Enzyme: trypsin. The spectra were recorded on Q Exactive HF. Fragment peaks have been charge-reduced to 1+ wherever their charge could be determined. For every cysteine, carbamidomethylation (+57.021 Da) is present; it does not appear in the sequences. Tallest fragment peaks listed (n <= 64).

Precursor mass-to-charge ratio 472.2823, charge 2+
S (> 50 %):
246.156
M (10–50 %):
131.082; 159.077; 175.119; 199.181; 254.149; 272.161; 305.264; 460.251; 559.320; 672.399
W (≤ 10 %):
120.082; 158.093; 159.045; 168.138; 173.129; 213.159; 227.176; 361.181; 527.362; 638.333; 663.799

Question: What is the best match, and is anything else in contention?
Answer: ASLLVVDAR (near certain, 99%)

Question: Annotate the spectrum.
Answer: a2 at 131.082 | y1-NH3 at 158.093 | b2 at 159.077 | y1 at 175.119 | int(LL-CO) at 199.181 | int(LV) at 213.159 | int(LL) at 227.176 | y2 at 246.156 | b3-H2O at 254.149 | b3 at 272.161 | y3 at 361.181 | y4 at 460.251 | y5 at 559.320 | y6 at 672.399